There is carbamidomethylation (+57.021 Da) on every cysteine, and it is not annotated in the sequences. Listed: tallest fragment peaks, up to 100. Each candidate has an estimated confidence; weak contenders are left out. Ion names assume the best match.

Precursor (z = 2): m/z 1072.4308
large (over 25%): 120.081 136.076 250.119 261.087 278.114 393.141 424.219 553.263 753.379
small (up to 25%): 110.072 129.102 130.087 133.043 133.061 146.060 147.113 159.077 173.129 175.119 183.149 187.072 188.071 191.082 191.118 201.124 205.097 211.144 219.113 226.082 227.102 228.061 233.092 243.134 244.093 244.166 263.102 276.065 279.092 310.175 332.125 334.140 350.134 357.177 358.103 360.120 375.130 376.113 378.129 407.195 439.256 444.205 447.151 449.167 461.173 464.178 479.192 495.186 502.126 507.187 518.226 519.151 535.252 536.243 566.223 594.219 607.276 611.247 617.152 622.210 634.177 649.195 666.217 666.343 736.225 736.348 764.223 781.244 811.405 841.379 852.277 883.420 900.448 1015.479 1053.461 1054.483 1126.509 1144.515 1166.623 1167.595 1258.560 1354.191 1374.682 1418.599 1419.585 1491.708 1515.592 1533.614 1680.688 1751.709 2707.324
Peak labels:
- 120.081: immonium F
- 129.102: y1-H2O+
- 130.087: y1-NH3+
- 133.043: immonium C(cam)
- 136.076: immonium Y
- 147.113: y1+
- 159.077: int. DA-CO
- 173.129: int. SI-CO
- 187.072: int. DA
- 191.118: int. AF-CO
- 201.124: int. SI
- 219.113: int. AF
- 226.082: int. NE-H2O
- 243.134: int. IE
- 244.093: int. NE
- 250.119: a2+
- 261.087: b2-NH3+
- 263.102: int. FD
- 276.065: int. DC
- 278.114: b2+
- 310.175: y2+
- 334.140: int. DAF
- 350.134: int. YDA
- 357.177: int. IEN
- 375.130: b3-H2O+
- 376.113: b3-NH3+
- 393.141: b3+
- 407.195: y3-NH3+
- 424.219: y3+
- 444.205: int. SIEN
- 447.151: b4-NH3+
- 449.167: int. DAFD
- 464.178: b4+
- 519.151: int. DCNE
- 535.252: y4-H2O+
- 553.263: y4+
- 594.219: b5-NH3+
- 611.247: b5+
- 666.343: y5+
- 736.348: y6-NH3+
- 753.379: y6+
- 883.420: y7-NH3+
- 900.448: y7+
- 1015.479: y8+
- 1126.509: y9-H2O+
- 1144.515: y9+
- 1258.560: y10+
- 1418.599: y11+
- 1419.585: y11+ iso1
- 1533.614: y12+
- 1680.688: y13+
- 1751.709: y14+
Sequence: NYDAFDCNEDFSIENYK
ID confidence: 99%
PTMs: only the fixed ones
Monoisotopic mass: 2142.8477 Da
Cleavages seen: 15 of 16
Stretches of unproven order: N1-Y2

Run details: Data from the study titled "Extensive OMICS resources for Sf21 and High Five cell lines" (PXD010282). Species in the dataset: Spodoptera frugiperda and Trichoplusia ni. The sample: strain: Sf21; material: cells; extract: tryptic peptides, high pH reversed-phase prefractionated; method: MaxQuant Andromeda peak list, HCD FTMS. Protein cleavage by trypsin. Fragment peaks have been charge-reduced to 1+ wherever their charge could be determined.